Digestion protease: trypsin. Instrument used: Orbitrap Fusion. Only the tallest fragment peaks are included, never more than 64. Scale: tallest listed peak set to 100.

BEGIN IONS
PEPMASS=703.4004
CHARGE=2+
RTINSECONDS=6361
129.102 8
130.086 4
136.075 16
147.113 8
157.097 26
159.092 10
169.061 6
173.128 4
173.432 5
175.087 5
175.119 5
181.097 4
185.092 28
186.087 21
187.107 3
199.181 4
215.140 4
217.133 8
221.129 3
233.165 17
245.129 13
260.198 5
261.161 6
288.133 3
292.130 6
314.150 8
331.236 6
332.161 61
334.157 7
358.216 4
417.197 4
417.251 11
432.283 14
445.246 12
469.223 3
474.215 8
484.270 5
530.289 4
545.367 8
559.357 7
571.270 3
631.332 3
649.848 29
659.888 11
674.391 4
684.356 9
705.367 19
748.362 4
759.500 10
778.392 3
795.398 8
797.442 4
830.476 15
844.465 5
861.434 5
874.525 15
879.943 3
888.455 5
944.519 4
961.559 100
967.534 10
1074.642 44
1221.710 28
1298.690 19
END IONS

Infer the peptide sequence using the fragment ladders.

In neutral form, the 2+ precursor at m/z 703.4004 has a mass of 1404.786 Da.

y ions in order from the C-terminus, measured from water plus a proton (19.018):
y1 147.113: +128.095 = K
y2 260.198: +113.085 = L/I
y3 331.236: +71.038 = A
y4 432.283: +101.047 = T
y5 545.367: +113.084 = L/I
y7 759.500: +214.133 = a gap that fits L/I + T (order open)
y8 874.525: +115.025 = possibly D
y9 961.559: +87.034 = S
y10 1074.642: +113.083 = L/I
y11 1221.710: +147.068 = F
MH+ exceeds the last y ion by 184.08, corresponding to a gap that fits P + S (order open)

b-ion ladder, read starting at the N-terminus, from a single proton (1.007):
b2 185.092: +184.085 = a gap that fits P + S (order open)
b3 332.161: +147.069 = F
b4 445.246: +113.085 = L/I
b(n) 748.362: +303.116 = an unresolved gap
b(n) 861.434: +113.072 = L/I

Given the precursor mass, the b ion at 748.362 and the y ion at 759.500 break bonds that are 101.06 apart: T

These steps get as far as <184.085>FLS<115.025>TLLTALK, leaving the gaps open. Any L could be I.

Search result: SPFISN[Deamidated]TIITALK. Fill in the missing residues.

SP accounts for the 184.085 gap (calc. 184.085).
N[Deamidated] accounts for the 115.025 gap (calc. 115.027).
Peptide mass: 1404.786 Da (calculated).

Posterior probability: 99%
Peak assignments: 129.102 = y1-H2O, 130.086 = y1-NH3, 147.113 = y1, 157.097 = a2, 185.092 = b2, 215.140 = int(TI), 217.133 = int(PF-CO), 233.165 = int(FI-CO), 245.129 = int(PF), 260.198 = y2, 261.161 = int(FI), 314.150 = b3-H2O, 331.236 = y3, 332.161 = b3, 358.216 = int(PFI), 417.197 = int(ISN[Deamidated]T), 417.251 = a4, 432.283 = y4, 445.246 = b4, 545.367 = y5, 659.888 = y12++, 748.362 = b7, 759.500 = y7, 861.434 = b8, 874.525 = y8, 961.559 = y9, 1074.642 = y10, 1221.710 = y11